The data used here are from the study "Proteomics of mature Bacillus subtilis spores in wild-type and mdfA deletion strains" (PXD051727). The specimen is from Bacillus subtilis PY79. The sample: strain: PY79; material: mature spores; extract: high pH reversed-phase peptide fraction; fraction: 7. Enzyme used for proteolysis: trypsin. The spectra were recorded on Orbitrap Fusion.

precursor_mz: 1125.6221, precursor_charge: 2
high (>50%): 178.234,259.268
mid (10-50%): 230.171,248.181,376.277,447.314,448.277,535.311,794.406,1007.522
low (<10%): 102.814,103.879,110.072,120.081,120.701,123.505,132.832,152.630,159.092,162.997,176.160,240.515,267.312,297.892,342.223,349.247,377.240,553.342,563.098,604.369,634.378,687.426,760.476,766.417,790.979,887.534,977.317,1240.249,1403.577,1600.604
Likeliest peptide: [TMT6plex]-FASVC[Carbamidomethyl]VNPTWVELAAK[TMT6plex] 0.99
Mods: a TMT 6/10/11-plex tag on the N-terminus, carbamidomethylation on C5 and a TMT 6/10/11-plex tag on K16; Chemical formula: C98[13C]8H166N22[15N]2O27S; Error: +0.6 ppm; Protein: Deoxyribose-phosphate aldolase (deoC, P39121); Taxon: Bacillus subtilis; Order not fixed by the main ion series: V6-N7, P8-V11, E12-A14
Peak labels: y1+ (376.277), y2+ (447.314), y5+ (760.476), b1+ (377.240), b2+ (448.277), b3+ (535.311), b4+ (634.378), b5+ (794.406), b7+ (1007.522), a1+ (349.247), a5+ (766.417), F immonium (120.081), W immonium (159.092), whole tag (230.171)